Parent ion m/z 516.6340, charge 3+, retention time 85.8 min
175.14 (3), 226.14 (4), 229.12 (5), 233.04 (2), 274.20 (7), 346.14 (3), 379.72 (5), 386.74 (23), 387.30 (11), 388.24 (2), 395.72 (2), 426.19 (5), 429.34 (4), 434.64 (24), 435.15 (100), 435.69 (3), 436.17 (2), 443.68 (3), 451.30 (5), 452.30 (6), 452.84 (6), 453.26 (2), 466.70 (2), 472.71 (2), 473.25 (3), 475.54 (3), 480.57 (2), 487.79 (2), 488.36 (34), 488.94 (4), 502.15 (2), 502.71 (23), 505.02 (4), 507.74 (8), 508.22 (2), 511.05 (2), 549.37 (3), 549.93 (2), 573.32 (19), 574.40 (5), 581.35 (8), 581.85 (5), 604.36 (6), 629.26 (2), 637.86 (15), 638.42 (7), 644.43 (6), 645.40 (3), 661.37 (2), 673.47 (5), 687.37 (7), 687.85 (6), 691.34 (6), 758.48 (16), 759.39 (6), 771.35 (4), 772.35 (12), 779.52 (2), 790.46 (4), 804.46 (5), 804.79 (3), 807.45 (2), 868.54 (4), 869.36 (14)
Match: [TMTpro]-EGLSVNAWLVR - 0.99
PTMs: a TMTpro tag on the N-terminus | Formula: C64[13C]7H115N17[15N]2O19 | Monoisotopic mass: 1546.8792 Da | Share of listed intensity explained: 38% | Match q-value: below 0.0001
Assigned peaks:
* 175.14 = y1
* 274.20 = y2
* 387.30 = y3
* 573.32 = y4
* 644.43 = y5
* 758.48 = y6
* 379.72 = y6(2+)
* 429.34 = y7(2+)
* 604.36 = b3
* 691.34 = b4
* 790.46 = b5
* 395.72 = b5(2+)
* 488.36 = b7(2+)
* 581.35 = b8(2+)
* 637.86 = b9(2+)
* 687.37 = b10(2+)
* 386.74 = b5-H2O(2+)
* 388.24 = y3 iso1
* 574.40 = y4 iso1
* 645.40 = y5 iso1
* 759.39 = y6 iso1

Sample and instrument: The sample comes from Streptomyces formicae. Experimental condition: material: whole-cell biomass; medium: SFM agar; time: 5 days growth. enzyme=trypsin. The peptide ions were fragmented by CID; the mass spectrometer was Orbitrap Eclipse. Fragments were measured at unit resolution, so match them within 0.5 m/z.